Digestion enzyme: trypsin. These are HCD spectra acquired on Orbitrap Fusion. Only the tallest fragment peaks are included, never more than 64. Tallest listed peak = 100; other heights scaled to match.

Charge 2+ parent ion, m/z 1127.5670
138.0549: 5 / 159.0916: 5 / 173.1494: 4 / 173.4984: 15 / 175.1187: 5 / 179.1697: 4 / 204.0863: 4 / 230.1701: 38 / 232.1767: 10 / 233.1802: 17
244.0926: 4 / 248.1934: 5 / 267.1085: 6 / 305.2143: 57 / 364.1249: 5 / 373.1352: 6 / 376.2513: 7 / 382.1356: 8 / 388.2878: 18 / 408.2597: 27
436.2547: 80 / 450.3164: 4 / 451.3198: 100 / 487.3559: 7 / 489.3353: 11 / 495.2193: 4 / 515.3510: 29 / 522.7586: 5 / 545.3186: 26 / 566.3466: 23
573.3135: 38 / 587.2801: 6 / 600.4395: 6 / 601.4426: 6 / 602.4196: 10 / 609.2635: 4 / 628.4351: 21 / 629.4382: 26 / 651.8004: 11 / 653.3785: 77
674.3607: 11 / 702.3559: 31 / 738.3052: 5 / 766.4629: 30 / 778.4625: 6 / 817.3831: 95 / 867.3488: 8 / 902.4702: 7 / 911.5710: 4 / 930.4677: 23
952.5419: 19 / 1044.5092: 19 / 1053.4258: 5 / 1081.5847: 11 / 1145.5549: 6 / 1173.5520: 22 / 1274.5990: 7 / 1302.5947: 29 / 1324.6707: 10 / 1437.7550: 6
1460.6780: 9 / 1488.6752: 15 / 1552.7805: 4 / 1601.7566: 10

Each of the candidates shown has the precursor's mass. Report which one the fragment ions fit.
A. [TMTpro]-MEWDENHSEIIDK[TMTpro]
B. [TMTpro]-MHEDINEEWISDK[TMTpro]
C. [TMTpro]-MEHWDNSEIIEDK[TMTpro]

Candidate B. Match counts for b and y ions: 3 for A, 22 for B and 5 for C.

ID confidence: 99%
Peak annotations:
159.0916	imm(W)
244.0926	int NE
267.1085	int HE
305.2143	intact tag
364.1249	int HED-H2O
373.1352	int NEE
382.1356	int HED
408.2597	a1
436.2547	b1
451.3198	y1
495.2193	int HEDI
522.7586	b6^2
545.3186	a2
566.3466	y2
573.3135	b2
587.2801	b7^2
651.8004	b8^2
653.3785	y3
674.3607	a3
702.3559	b3
766.4629	y4
817.3831	b4
902.4702	a5
930.4677	b5
952.5419	y5
1044.5092	b6
1081.5847	y6
1145.5549	a7
1173.5520	b7
1274.5990	a8
1302.5947	b8
1324.6707	y8
1437.7550	y9
1460.6780	a9
1488.6752	b9
1552.7805	y10
1601.7566	b10